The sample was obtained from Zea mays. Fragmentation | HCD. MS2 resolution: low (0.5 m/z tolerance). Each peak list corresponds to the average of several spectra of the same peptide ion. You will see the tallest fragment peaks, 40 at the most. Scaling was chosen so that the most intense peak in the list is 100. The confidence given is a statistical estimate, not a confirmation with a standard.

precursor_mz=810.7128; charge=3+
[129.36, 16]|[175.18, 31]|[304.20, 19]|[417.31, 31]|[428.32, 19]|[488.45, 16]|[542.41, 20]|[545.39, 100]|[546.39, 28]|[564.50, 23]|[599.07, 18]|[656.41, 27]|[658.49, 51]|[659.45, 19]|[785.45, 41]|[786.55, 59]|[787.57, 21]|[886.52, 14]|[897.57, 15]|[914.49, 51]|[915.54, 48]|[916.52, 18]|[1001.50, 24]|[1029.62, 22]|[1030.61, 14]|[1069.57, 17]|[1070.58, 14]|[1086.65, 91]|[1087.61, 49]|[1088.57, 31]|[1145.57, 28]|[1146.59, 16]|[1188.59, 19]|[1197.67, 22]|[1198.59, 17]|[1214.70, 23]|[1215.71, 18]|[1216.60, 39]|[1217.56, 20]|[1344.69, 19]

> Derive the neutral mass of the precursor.
2429.117 Da, where the mass equals 3 times (m/z − 1.00728).

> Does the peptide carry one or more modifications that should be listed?
No, nothing to report.

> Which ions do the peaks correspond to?
545.39 (y5), 1086.65 (y10), 786.55 (y7), 914.49 (b8), 658.49 (y6), 1087.61 (y10 iso1), 915.54 (y8), 785.45 (b7), 1216.60 (b12), 417.31 (y3), 175.18 (y1), 546.39 (y5 iso1), 1145.57 (b11), 656.41 (b6), 1001.50 (b9), 564.50 (b11-H2O^2+), 1214.70 (y11), 1197.67 (y11-NH3), 1029.62 (y9), 787.57 (y7 iso1), 542.41 (b5), 1217.56 (b12 iso1), 1344.69 (b13), 659.45 (y6 iso1), 304.20 (y2), 428.32 (b4), 599.07 (y11-H2O^2+), 916.52 (y8 iso1), 1215.71 (y11 iso1), 1069.57 (y10-NH3), 488.45 (y4), 1146.59 (b11 iso1), 897.57 (y8-H2O), 886.52 (a8), 1030.61 (y9 iso1)

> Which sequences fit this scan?
RAAENNEESSGAQGNEQLGALER
Match probability: 99%

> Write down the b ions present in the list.
b4, b5, b6, b7, b8, b9, b11, b12 and b13.